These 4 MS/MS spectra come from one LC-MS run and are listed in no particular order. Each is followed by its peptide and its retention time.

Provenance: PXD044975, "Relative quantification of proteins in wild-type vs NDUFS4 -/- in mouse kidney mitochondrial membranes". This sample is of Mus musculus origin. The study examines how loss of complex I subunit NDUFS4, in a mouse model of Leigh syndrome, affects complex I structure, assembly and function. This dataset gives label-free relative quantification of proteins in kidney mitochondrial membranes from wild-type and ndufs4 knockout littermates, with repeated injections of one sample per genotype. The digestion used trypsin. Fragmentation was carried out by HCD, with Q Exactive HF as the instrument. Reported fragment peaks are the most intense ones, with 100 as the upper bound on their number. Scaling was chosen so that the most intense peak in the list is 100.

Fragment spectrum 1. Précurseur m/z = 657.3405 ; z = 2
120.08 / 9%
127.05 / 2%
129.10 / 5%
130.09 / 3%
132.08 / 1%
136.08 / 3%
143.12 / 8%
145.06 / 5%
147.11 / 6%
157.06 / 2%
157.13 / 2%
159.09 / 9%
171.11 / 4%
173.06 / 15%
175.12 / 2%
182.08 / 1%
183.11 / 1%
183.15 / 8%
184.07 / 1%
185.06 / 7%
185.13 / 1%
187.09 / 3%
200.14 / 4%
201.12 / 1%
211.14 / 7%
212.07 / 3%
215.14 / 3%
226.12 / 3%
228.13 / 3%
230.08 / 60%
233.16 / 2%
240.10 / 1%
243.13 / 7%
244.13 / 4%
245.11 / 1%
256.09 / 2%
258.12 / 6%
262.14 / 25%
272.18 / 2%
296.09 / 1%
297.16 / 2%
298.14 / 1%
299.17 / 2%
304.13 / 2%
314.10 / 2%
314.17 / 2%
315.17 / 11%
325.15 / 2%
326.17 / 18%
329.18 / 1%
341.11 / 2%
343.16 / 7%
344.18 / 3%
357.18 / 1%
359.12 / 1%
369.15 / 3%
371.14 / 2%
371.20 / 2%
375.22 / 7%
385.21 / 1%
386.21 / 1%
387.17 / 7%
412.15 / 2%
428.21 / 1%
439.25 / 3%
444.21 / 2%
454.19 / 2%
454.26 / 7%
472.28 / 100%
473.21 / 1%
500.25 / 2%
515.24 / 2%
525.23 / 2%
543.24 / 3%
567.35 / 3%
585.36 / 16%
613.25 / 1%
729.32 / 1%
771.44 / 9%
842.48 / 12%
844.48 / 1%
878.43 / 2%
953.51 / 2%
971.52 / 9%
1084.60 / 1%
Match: DGGLEAWLPLDK (secure, 99%)
Labelled peaks:
147.11  y1 +K
262.14  y2 +D
375.22  y3 +L
472.28  y4 +P
585.36  y5 +L
771.44  y6 +W
842.48  y7 +A
971.52  y8 +E
1084.60  y9 +L
173.06  b2 +DG
230.08  b3 +G
343.16  b4 +L
543.24  b6 +EA
729.32  b7 +W
129.10  y1-H2O
130.09  y1-NH3
244.13  y2-H2O
245.11  y2-NH3
454.26  y4-H2O
567.35  y5-H2O
953.51  y8-H2O
212.07  b3-H2O
325.15  b4-H2O
454.19  b5-H2O
525.23  b6-H2O
145.06  a2
315.17  a4
515.24  a6
143.12  internal-GL-CO
171.11  internal-GL
183.15  internal-LP-CO
211.14  internal-LP
215.14  internal-LE-CO
228.13  internal-GGL
243.13  internal-LE
258.12  internal-AW
314.17  internal-LEA
326.17  internal-PLD
357.18  internal-GGLE
369.15  internal-EAW-H2O
387.17  internal-EAW
439.25  internal-LPLD
500.25  internal-LEAW
159.09  immonium W
Eluted at 57.2 min

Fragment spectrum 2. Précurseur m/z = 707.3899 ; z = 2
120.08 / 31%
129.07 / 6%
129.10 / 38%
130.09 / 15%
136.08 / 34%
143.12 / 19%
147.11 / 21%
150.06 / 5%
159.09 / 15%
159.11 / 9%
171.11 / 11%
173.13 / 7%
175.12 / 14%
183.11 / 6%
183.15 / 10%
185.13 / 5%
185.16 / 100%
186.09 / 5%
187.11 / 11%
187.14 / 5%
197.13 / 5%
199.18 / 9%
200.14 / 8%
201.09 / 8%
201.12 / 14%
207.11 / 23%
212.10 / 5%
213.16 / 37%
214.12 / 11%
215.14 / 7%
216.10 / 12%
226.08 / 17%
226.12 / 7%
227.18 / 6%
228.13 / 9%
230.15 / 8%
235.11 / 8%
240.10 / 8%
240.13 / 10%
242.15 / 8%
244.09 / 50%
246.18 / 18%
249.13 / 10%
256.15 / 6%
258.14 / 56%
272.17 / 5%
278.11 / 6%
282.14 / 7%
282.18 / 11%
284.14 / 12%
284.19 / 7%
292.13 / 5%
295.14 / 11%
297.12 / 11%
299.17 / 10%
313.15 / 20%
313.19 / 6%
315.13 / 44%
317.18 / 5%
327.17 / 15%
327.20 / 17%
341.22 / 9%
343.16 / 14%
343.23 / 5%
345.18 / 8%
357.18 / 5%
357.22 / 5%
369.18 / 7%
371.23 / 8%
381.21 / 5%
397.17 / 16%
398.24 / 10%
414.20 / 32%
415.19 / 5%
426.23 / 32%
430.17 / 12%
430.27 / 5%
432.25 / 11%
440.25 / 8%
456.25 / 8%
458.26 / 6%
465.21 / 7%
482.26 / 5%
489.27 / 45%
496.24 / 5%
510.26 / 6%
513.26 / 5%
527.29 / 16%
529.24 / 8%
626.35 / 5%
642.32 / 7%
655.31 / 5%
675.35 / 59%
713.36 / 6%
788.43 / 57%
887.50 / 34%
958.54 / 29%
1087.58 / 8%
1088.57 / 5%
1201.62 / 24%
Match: IVNEAVIWGGEVK (secure, 99%)
Labelled peaks:
147.11  y1 +K
246.18  y2 +V
432.25  y4 +GE
489.27  y5 +G
675.35  y6 +W
788.43  y7 +I
887.50  y8 +V
958.54  y9 +A
1087.58  y10 +E
1201.62  y11 +N
213.16  b2 +IV
327.20  b3 +N
456.25  b4 +E
527.29  b5 +A
626.35  b6 +V
129.10  y1-H2O
130.09  y1-NH3
357.22  y3-H2O
510.26  b5-NH3
185.16  a2
226.08  internal-GGE-H2O
244.09  internal-GGE
284.19  internal-AVI
297.12  internal-NEA-H2O
315.13  internal-NEA
343.16  internal-VNE
414.20  internal-VNEA
430.17  internal-WGGE
159.09  immonium W
Eluted at 42.5 min

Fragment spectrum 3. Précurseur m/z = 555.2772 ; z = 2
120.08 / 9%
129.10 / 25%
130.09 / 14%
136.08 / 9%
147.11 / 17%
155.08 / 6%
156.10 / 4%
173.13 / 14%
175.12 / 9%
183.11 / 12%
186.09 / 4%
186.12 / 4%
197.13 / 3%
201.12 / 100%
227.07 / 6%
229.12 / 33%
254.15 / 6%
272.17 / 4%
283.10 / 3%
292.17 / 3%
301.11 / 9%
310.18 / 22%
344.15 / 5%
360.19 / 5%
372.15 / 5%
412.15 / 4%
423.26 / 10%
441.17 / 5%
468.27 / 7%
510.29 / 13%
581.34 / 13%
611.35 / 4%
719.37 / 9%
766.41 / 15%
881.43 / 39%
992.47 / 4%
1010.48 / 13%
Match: VEDGQASLYK (secure, 99%)
Labelled peaks:
147.11  y1 +K
310.18  y2 +Y
423.26  y3 +L
510.29  y4 +S
581.34  y5 +A
766.41  y7 +GQ
881.43  y8 +D
1010.48  y9 +E
229.12  b2 +VE
344.15  b3 +D
129.10  y1-H2O
130.09  y1-NH3
292.17  y2-H2O
992.47  y9-H2O
201.12  a2
186.09  internal-GQ
301.11  internal-DGQ
372.15  internal-DGQA
136.08  immonium Y
Eluted at 18.9 min

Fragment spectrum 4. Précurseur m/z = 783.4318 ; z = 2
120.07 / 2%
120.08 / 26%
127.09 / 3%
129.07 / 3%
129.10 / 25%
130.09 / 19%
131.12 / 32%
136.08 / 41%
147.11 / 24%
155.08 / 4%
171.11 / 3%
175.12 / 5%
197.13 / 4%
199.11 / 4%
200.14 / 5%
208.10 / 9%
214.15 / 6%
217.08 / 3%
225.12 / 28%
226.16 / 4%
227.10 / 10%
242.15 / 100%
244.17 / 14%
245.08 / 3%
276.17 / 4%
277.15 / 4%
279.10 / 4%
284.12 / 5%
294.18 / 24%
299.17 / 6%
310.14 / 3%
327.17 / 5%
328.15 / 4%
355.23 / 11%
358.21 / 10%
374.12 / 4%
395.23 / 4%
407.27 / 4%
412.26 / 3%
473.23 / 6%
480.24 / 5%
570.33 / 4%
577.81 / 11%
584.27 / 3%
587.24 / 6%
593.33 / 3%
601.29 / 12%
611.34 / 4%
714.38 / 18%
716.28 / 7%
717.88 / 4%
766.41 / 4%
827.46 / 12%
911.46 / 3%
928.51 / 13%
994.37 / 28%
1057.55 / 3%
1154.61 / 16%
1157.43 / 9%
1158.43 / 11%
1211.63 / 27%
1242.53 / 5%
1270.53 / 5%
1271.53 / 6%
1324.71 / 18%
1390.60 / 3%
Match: LQLGPETLLQDNPK (secure, 99%)
Labelled peaks:
147.11  y1 +K
244.17  y2 +P
358.21  y3 +N
473.23  y4 +D
601.29  y5 +Q
714.38  y6 +L
827.46  y7 +L
928.51  y8 +T
1057.55  y9 +E
1154.61  y10 +P
577.81  y10++
1211.63  y11 +G
1324.71  y12 +L
242.15  b2 +LQ
355.23  b3 +L
412.26  b4 +G
129.10  y1-H2O
130.09  y1-NH3
226.16  y2-H2O
584.27  y5-NH3
717.88  y13-H2O++
225.12  b2-NH3
395.23  b4-NH3
214.15  a2
127.09  internal-GP-CO
155.08  internal-GP
171.11  internal-LG
199.11  internal-PE-CO
227.10  internal-PE
284.12  internal-GPE
299.17  internal-QLG
310.14  internal-PET-H2O
328.15  internal-PET
Eluted at 44.9 min